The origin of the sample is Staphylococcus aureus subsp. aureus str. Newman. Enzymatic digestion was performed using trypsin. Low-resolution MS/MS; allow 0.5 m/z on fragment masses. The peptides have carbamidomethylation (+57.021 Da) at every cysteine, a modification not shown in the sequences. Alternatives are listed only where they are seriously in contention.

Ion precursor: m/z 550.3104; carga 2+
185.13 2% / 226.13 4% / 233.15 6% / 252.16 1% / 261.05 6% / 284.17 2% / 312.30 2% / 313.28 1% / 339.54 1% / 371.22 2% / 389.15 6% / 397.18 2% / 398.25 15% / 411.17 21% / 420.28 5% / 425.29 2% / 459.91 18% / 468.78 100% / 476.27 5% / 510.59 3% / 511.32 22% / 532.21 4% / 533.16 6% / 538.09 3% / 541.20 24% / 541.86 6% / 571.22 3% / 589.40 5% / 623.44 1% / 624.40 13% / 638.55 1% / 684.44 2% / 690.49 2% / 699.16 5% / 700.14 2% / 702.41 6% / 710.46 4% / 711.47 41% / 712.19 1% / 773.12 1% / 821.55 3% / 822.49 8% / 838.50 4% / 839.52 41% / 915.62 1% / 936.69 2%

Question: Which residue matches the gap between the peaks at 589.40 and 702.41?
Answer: gap=113.01; residue=leucine or isoleucine (L/I); residue mass=113.08

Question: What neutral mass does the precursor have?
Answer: 1098.606 Da, found by subtracting 1.00728 from the m/z and multiplying the difference by 2.

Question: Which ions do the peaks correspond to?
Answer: {"y(1) +R[Label:13C(6)15N(4)]": 185.13, "y(2) +V": 284.17, "y(3) +N": 398.25, "y(4) +I": 511.32, "y(5) +L": 624.40, "y(6) +S": 711.47, "y(7) +Q": 839.52, "y(7)++": 420.28, "y(8) +P": 936.69, "y(8)++": 468.78, "b(2) +YP": 261.05, "b(3) +Q": 389.15, "b(4) +S": 476.27, "b(5) +L": 589.40, "b(6) +I": 702.41, "y(7)-H2O": 821.55, "y(7)-NH3": 822.49, "y(7)-H2O++": 411.17, "y(8)-H2O++": 459.91, "b(3)-H2O": 371.22, "b(5)-H2O": 571.22, "b(6)-H2O": 684.44, "a(2)": 233.15, "p-H2O++": 541.20}

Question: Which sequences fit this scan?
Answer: YPQSLINVR[Label:13C(6)15N(4)] 99%

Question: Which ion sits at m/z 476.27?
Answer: The peak at m/z 476.27 is the ion b(4), which here means the first 4 residues (YPQS), charge 1+.

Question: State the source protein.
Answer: Phosphoglucosamine mutase (glmM, A6QJ02), residues 371 to 379.

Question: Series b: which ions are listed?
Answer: b2, b3, b4, b5 and b6.

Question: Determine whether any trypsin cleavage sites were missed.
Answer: Zero missed sites.